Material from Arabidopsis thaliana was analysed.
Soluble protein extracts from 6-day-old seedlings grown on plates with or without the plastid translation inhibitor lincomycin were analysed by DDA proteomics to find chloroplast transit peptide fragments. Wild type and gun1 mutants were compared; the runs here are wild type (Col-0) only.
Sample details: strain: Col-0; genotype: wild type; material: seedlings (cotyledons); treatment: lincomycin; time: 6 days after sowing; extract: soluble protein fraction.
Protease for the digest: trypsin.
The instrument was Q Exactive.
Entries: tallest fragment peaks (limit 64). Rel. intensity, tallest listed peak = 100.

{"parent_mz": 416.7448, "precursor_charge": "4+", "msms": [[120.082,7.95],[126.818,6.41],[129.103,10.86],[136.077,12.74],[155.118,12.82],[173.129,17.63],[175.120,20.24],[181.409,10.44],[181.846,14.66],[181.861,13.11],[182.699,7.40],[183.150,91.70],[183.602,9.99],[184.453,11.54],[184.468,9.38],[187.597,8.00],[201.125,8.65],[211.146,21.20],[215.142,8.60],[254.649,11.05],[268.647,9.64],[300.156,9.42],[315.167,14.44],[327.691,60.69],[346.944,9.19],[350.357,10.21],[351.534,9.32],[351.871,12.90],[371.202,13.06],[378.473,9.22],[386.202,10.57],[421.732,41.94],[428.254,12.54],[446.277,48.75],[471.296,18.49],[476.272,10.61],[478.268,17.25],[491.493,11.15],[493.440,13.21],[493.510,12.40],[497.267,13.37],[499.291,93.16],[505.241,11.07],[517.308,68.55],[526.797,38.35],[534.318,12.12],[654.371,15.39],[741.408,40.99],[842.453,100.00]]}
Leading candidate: KADLAIPITSHASLAR
Confidence: very high
Other possibilities: none close
Mods: none
Molecular formula: C73H126N22O22
Calculated mass: 1662.9417 Da
Precursor mass error: +5.0 ppm
Bond coverage: 11 of 15
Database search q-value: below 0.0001
Stretches of unproven order: K1-D3, S13-A15
Peaks accounted for: 842.453 y8 | 499.291 b5 | 183.150 internal-IP-CO | 517.308 y5 | 327.691 y6^2 | 446.277 y4 | 421.732 y8^2 | 741.408 y7 | 526.797 y10^2 | 211.146 internal-IP | 175.120 y1 | 471.296 a5 | 173.129 internal-SL-CO | 478.268 y9^2 | 654.371 y6 | 315.167 b3 | 371.202 y7^2 | 428.254 b4 | 300.156 internal-ADL | 351.534 y10^3 | 201.125 internal-SL | 215.142 internal-IT